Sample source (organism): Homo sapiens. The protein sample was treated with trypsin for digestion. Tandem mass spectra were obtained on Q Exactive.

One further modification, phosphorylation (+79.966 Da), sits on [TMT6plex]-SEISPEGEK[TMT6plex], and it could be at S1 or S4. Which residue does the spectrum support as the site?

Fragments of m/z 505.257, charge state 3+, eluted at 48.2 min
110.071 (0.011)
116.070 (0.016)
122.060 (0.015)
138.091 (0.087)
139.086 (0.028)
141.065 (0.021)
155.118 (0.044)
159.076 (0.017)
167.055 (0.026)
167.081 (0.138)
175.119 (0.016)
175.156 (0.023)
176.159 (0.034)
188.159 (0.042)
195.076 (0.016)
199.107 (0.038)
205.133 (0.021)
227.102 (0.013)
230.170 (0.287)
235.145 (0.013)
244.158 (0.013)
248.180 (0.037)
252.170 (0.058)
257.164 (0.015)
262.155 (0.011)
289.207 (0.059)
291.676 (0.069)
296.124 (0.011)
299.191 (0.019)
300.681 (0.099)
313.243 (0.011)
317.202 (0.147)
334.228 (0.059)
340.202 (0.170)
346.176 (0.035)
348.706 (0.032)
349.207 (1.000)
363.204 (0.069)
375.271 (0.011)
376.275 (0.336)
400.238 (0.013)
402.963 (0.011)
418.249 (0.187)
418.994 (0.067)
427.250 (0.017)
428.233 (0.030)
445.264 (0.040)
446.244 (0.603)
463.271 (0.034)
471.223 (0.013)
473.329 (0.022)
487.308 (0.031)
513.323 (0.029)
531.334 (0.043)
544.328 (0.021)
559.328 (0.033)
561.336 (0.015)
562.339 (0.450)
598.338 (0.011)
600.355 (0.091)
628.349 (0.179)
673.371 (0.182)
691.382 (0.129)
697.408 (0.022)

It is on S4, making the peptide [TMT6plex]-SEIS[Phospho]PEGEK[TMT6plex]. Looking at b1 at 317.202, b2 at 446.244 and b3 at 559.328, the match is with S4, not with S1.

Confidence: very strong, 99%
Ion assignments: 199.107 (internal PE-CO); 227.102 (internal PE); 230.170 (intact tag); 244.158 (y2-H2O²⁺); 289.207 (a1); 317.202 (b1); 376.275 (y1); 418.249 (a2); 428.233 (b2-H2O); 446.244 (b2); 487.308 (y2-H2O); 531.334 (a3); 544.328 (y3-H2O); 559.328 (b3); 562.339 (y3); 628.349 (b4-H3PO4); 673.371 (y4-H2O); 691.382 (y4)